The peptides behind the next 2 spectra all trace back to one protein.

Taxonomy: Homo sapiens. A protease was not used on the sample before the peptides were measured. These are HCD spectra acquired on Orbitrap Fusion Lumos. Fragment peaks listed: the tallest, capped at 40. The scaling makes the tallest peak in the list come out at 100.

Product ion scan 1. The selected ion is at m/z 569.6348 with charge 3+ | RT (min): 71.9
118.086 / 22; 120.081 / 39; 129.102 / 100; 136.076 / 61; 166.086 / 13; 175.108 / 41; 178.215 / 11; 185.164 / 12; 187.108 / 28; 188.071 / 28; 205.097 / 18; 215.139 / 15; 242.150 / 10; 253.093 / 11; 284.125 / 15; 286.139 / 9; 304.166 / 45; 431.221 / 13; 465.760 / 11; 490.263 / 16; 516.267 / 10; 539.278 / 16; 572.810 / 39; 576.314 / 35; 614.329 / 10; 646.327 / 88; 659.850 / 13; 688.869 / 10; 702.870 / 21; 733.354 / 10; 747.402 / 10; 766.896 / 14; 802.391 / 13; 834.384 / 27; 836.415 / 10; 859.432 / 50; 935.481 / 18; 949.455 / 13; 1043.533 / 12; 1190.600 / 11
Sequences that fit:
1. DVKFGADARALM[Oxidation]LQGV: confident, 99%
What each peak is: 118.086 (y1), 175.108 (y2), 747.402 (y7), 490.263 (b4), 733.354 (b7), 516.267 (b10++), 572.810 (b11++), 646.327 (b12++), 702.870 (b13++), 766.896 (b14++), 286.139 (y3-NH3), 187.108 (a2), 120.081 (F immonium)

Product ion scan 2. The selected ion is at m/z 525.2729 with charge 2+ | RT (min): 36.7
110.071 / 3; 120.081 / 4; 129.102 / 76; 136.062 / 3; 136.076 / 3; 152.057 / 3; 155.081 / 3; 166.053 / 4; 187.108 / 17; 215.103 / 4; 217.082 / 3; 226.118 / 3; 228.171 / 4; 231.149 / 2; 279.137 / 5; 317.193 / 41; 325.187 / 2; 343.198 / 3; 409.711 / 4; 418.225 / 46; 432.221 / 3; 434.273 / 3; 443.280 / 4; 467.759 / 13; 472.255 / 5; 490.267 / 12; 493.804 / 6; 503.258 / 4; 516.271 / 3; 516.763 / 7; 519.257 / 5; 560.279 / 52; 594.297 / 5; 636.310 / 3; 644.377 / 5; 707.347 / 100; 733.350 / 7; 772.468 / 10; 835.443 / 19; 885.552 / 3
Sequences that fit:
1. DVKFGADARA: confident, 99%
What each peak is: 317.193 (y3), 432.221 (y4), 503.258 (y5), 560.279 (y6), 707.347 (y7), 835.443 (y8), 418.225 (y8++), 467.759 (y9++), 215.103 (b2), 343.198 (b3), 490.267 (b4), 733.350 (b7), 409.711 (y8-NH3++), 325.187 (b3-H2O), 472.255 (b4-H2O), 187.108 (a2), 516.271 (precursor-H2O++), 516.763 (precursor-NH3++), 228.171 (VK internal), 120.081 (F immonium)

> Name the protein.
60 kDa heat shock protein, mitochondrial (HSPD1, P10809).

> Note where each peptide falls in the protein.
DVKFGADARA (29-38), DVKFGADARALMLQGV (29-44).

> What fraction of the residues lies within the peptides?
16 of 573 residues covered (3%).